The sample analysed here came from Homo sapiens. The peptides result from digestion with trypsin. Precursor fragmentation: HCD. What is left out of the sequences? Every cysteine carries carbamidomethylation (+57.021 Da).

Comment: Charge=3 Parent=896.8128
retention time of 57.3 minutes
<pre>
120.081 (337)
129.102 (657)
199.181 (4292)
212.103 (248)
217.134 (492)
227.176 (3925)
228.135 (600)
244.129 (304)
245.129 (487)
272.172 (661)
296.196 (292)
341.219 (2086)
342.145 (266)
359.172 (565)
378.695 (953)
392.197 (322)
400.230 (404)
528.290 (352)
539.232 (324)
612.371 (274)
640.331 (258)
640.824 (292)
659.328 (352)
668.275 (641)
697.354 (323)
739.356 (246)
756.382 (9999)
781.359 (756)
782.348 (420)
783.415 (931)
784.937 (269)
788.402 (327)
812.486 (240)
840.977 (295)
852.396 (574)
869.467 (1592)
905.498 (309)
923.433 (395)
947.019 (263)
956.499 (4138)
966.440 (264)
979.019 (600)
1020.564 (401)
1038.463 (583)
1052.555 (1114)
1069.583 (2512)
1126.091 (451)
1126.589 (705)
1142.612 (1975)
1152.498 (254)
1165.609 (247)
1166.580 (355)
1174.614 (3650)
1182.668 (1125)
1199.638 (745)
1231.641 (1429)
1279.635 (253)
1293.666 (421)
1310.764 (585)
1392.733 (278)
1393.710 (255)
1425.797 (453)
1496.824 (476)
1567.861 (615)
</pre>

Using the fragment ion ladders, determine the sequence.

For the precursor at m/z 896.8128 in charge state 3+, the neutral mass is 2687.417 Da.

Starting from water plus a proton (19.018), the y series reads from the C-terminus:
y2 272.172: +253.154 = a gap consistent with P + R
y3 400.230: +128.058 = Q
y4 528.290: +128.060 = Q
y5 659.328: +131.038 = M
y6 756.382: +97.054 = P
y7 869.467: +113.085 = L/I
y8 956.499: +87.032 = S
y9 1069.583: +113.084 = L/I
y10 1182.668: +113.085 = L/I
y11 1310.764: +128.096 = K
y12 1425.797: +115.033 = D
y13 1496.824: +71.027 = A
y14 1567.861: +71.037 = A
Remainder from the last y ion to MH+: 1120.56 = unidentified residues

The b ladder begins at 1.007 (a proton) and is read from the N-terminus:
b2 227.176: +226.169 = perhaps L/I + L/I
b3 341.219: +114.043 = N

From b 341.219, y 1567.861 and the neutral mass: 780.35 = unidentified residues

Sequence with mass gaps: (226.169 Da)N(780.35 Da)AADKLLSLPMQQ(253.154 Da). L stands for leucine or isoleucine, which have the same mass.

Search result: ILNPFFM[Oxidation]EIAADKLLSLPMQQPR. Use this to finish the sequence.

Gap 226.169 -> IL (226.168)
Gap 780.35 -> PFFM[Oxidation]EI (780.352)
Gap 253.154 -> PR (253.154)
Peptide mass: 2687.418 Da (calculated).

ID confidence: high, 99%
Explained peaks: {"y(2) +PR": 272.172, "y(3) +Q": 400.230, "y(4) +Q": 528.290, "y(5) +M": 659.328, "y(6) +P": 756.382, "y(6)++": 378.695, "y(7) +L": 869.467, "y(8) +S": 956.499, "y(9) +L": 1069.583, "y(10) +L": 1182.668, "y(11) +K": 1310.764, "y(12) +D": 1425.797, "y(13) +A": 1496.824, "y(14) +A": 1567.861, "y(15)++ +I": 840.977, "y(16)++ +E": 905.498, "y(17)++ +M[Oxidation]": 979.019, "y(18)++ +F": 1052.555, "y(19)++ +F": 1126.091, "y(20)++ +P": 1174.614, "y(20)+++": 783.415, "y(21)++ +N": 1231.641, "b(2) +IL": 227.176, "b(3) +N": 341.219, "y(6)-NH3": 739.356, "y(17)-CH4SO++": 947.019, "y(20)-CH4SO++": 1142.612, "y(20)-H2O++": 1165.609, "y(21)-CH4SO++": 1199.638, "a(2)": 199.181, "internal NP": 212.103, "internal PF-CO": 217.134, "internal LN": 228.135, "internal DK": 244.129, "internal PF": 245.129, "internal NPF": 359.172, "internal PFF": 392.197, "internal PFFM[Oxidation]": 539.232, "internal PFFM[Oxidation]E": 668.275, "internal PFFM[Oxidation]EI": 781.359, "Imm-F": 120.081, "y(19)++ isotope": 1126.589}